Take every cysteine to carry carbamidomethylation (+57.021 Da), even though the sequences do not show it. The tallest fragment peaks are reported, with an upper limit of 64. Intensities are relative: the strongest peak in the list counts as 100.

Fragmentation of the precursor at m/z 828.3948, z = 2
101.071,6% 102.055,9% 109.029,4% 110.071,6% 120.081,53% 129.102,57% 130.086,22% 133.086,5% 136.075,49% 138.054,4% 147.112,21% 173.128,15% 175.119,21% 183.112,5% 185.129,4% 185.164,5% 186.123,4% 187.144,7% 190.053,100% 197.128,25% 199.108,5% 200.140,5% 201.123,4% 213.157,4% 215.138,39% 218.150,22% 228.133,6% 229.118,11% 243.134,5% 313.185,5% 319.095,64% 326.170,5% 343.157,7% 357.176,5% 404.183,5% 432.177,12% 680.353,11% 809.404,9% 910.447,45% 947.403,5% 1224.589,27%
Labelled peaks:
mz,ion
147.11,y1+
218.15,y2+
680.35,y6+
809.40,y7+
910.45,y8+
1224.59,y11+
190.05,b1+
319.10,b2+
432.18,b3+
129.10,y1-H2O+
130.09,y1-NH3+
200.14,y2-H2O+
201.12,y2-NH3+
404.18,a3+
185.13,internal AI
187.14,internal IT-CO
197.13,internal IT-H2O
215.14,internal IT
243.13,internal EI
102.06,imm(E)
136.08,imm(Y)
First choice: (+42.01)-M(+15.99)EITNVTEYDAIAK (99%)
Modifications: acetylation on the N-terminus and oxidation on M1; Theoretical neutral mass: 1654.7760 Da; Mass error: -0.6 ppm; Bond coverage: 8 of 13; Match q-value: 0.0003; Neutral mass: 1654.775 Da; Order not fixed by the main ion series: T4-V6, Y9-I12

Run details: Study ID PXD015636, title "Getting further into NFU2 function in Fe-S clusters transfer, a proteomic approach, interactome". The material is from Arabidopsis thaliana. The sample: material: aerial tissues of seedlings; time: 2 weeks old; extract: anti-GFP co-immunoprecipitation after formaldehyde crosslinking. Proteolytic enzyme: trypsin. Acquisition was done on Q Exactive. Fragment peaks have been charge-reduced to 1+ wherever their charge could be determined.